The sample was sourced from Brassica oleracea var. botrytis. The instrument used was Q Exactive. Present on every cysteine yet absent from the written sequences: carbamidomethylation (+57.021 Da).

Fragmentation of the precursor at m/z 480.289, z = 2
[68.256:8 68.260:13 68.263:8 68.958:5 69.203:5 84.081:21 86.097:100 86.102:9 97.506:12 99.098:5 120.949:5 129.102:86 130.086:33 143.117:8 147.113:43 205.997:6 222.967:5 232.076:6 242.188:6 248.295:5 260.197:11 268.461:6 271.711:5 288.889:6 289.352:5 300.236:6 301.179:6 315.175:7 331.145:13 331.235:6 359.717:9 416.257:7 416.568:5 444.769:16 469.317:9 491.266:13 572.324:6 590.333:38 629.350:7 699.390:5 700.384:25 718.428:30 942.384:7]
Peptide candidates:
1. AGIKVCAIK, probability 0.99
Mods: only the fixed ones | Chemical formula: C42H78N12O11S | Monoisotopic mass: 958.5634 Da | Intensity explained: 76% | Bond coverage: 8 of 8 | Precursor neutral mass: 958.563 Da | Residues whose order the peaks leave open: none
What each peak is:
84.081	K-NH3 immonium
86.097	L/I immonium
129.102	y1-H2O
130.086	y1-NH3
147.113	y1
232.076	internal CA
242.188	y2-H2O
260.197	y2
315.175	b6++
331.145	internal VCA
331.235	y3
359.717	y6++
416.257	y7++
444.769	y8++
469.317	b5
491.266	y4
590.333	y5
629.350	b6
700.384	b7
718.428	y6